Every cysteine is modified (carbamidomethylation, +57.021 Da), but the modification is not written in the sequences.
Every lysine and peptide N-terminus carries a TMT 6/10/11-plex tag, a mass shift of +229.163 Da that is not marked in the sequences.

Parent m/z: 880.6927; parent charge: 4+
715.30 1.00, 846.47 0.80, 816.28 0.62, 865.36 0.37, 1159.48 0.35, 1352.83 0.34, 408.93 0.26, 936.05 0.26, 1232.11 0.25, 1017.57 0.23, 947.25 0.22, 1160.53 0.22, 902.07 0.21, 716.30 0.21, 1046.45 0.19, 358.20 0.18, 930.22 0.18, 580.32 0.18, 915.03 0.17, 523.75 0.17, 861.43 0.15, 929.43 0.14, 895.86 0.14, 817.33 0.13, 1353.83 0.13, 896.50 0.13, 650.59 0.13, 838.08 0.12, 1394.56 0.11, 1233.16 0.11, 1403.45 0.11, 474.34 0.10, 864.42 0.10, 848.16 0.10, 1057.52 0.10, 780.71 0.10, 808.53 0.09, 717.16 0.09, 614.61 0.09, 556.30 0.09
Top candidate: ENT(ph)PPVVISADQMVNEDSQVQITPNQK, probability 90%
Modifications: phosphorylation on T3; Monoisotopic mass: 3518.7370 Da; Precursor mass error: +1.3 ppm; Backbone bonds with an ion: 12 of 26; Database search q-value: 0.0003; From protein: Telomere-associated protein RIF1 (RIF1, Q5UIP0); Taxon: Homo sapiens; Neutral mass: 3518.742 Da; Residues the ladder does not order: E1-P5, S9-M13, D17-V20, P24-K27
Fragment annotation: 715.30 y4 | 816.28 y5 | 408.93 y5 2+ | 929.43 y6 | 1057.52 y7 | 808.53 y12 2+ | 865.36 y13 2+ | 915.03 y14 2+ | 848.16 b5 | 947.25 b6 | 1046.45 b7 | 523.75 b7 2+ | 1159.48 b8 | 580.32 b8 2+ | 846.47 b13 2+ | 895.86 b14 2+ | 1017.57 b16 2+ | 1232.11 b20 2+ | 1352.83 b22 2+ | 1403.45 b23 2+ | 930.22 b6-NH3 | 358.20 y1-H2O or y4 2+ | 716.30 y4 isotope | 817.33 y5 isotope | 1160.53 b8 isotope

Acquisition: The sample derives from Homo sapiens. Recorded for this sample: strain: HEK293T; material: cells; extract: phosphopeptide enrichment (Fe-NTA); fraction: 5. Cleavage enzyme: trypsin. Which instrument and fragmentation? Orbitrap Fusion Lumos and CID. Fragment tolerance: 0.5 m/z.